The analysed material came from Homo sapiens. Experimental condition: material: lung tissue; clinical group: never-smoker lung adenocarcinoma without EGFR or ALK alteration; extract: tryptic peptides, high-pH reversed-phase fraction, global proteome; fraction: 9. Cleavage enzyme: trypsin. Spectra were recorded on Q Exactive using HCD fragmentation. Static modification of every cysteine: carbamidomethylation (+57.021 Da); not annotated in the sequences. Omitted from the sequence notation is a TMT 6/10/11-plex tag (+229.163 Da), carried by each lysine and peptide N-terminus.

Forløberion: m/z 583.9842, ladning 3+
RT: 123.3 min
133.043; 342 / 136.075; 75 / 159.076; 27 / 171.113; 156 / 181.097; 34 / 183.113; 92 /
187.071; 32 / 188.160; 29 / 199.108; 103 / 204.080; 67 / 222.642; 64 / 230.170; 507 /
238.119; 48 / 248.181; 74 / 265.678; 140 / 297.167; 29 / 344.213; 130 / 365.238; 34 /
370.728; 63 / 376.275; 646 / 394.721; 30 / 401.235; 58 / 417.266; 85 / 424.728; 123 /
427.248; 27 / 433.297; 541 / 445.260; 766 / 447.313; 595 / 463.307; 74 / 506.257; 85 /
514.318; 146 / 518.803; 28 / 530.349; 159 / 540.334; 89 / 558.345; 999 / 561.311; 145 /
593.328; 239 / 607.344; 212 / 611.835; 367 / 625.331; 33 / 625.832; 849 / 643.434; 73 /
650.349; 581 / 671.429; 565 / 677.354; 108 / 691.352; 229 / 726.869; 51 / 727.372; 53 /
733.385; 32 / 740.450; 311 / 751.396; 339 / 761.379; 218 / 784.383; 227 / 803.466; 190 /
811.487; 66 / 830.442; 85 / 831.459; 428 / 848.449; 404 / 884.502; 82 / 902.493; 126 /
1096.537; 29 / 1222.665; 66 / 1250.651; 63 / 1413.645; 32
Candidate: NTIICAPTGCGK (confidence 99%)
Modifications: only the fixed ones | Molecular formula: C68[13C]8H130N18[15N]2O22S2 | Monoisotopic mass: 1748.9319 Da | Mass error: -0.6 ppm | Matched intensity: 62% | Bonds covered: 11 of 11 | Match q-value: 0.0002
Assigned peaks:
y1: 376.275
y2: 433.297
y3: 593.328
y3++: 297.167
y4: 650.349
y5: 751.396
y6: 848.449
y6++: 424.728
b1: 344.213
b2: 445.260
b3: 558.345
b4: 671.429
b5: 831.459
b6: 902.493
y5-H2O: 733.385
y6-H2O: 830.442
b2-H2O: 427.248
b3-H2O: 540.334
a2: 417.266
a3: 530.349
a4: 643.434
a5: 803.466
int TG: 159.076
int PT-CO: 171.113
int PT-H2O: 181.097
int PT: 199.108
imm(C(cam)): 133.043
cleaved tag: 230.170